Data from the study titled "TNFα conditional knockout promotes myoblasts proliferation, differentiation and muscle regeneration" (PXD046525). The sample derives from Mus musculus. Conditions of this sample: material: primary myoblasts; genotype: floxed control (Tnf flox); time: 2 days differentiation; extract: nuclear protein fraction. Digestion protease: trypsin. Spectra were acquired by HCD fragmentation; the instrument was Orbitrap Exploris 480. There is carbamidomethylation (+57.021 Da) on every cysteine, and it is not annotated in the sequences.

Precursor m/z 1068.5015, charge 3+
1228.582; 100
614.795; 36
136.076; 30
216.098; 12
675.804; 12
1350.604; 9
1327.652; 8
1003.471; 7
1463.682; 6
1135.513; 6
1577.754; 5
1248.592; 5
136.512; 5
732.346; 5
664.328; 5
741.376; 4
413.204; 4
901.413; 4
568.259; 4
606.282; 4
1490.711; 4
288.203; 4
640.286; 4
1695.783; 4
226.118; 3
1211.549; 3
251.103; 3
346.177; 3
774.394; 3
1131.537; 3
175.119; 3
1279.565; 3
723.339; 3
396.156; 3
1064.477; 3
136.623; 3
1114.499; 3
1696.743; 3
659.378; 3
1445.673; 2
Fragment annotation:
m/z 175.119: y_1 +R
m/z 288.203: y_2 +L
m/z 659.378: y_5 +ELE
m/z 774.394: y_6 +D
m/z 1003.471: y_8 +ND
m/z 1131.537: y_9 +Q
m/z 1228.582: y_10 +P
m/z 614.795: y_10++
m/z 1327.652: y_11 +V
m/z 664.328: y_11++
m/z 1490.711: y_12 +Y
m/z 1577.754: y_13 +S
m/z 216.098: b_2 +SQ
m/z 741.376: b_7
m/z 901.413: b_8 +C
m/z 1279.565: b_11 +SYQ
m/z 1350.604: b_12 +A
m/z 1463.682: b_13 +L
m/z 1114.499: y_9-NH3
m/z 1211.549: y_10-NH3
m/z 606.282: y_10-NH3++
m/z 1445.673: b_13-H2O
m/z 1695.783: b_15-H2O
m/z 1696.743: b_15-NH3
m/z 226.118: internal-QP
m/z 251.103: internal-SY
m/z 413.204: internal-PSLD
m/z 136.076: imm Y
Interpretation: SQPSLDLCSYQALYSYVPQNDDELELR (99%)
Molecular formula: C139H211N35O50S; Matched intensity: 84%; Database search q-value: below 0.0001; Source protein: Sorbin and SH3 domain-containing protein 1 (Sorbs1, Q62417); Residues: 1225-1251; Observed mass: 3202.483 Da